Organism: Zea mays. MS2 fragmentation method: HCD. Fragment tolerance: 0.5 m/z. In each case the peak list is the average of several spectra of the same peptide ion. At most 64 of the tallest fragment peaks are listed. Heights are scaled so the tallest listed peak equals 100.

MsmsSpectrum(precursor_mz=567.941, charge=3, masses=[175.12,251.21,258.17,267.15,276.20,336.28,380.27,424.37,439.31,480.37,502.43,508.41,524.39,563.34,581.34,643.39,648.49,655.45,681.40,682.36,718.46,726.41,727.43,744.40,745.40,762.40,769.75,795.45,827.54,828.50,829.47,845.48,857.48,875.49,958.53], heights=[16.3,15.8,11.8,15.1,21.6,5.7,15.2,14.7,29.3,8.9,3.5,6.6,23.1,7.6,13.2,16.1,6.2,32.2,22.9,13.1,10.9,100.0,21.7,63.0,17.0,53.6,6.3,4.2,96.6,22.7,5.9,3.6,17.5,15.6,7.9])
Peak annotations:
258.17  y2-H2O
276.20  y2
336.28  b3
508.41  y4-H2O
524.39  b10(2+)
643.39  b6-H2O
648.49  b12-H2O(2+)
655.45  y5
726.41  y6
727.43  y6 13C
744.40  b7-H2O
745.40  b7-H2O 13C
762.40  b7
827.54  y7
828.50  y7 13C
857.48  b8-H2O
875.49  b8
958.53  b9-H2O
Proposed peptide: YGDHTSTITAEHIEK
Assignment confidence: almost certain
Formula: C73H112N20O27
Explained intensity: 72%
Bond coverage: 6 of 14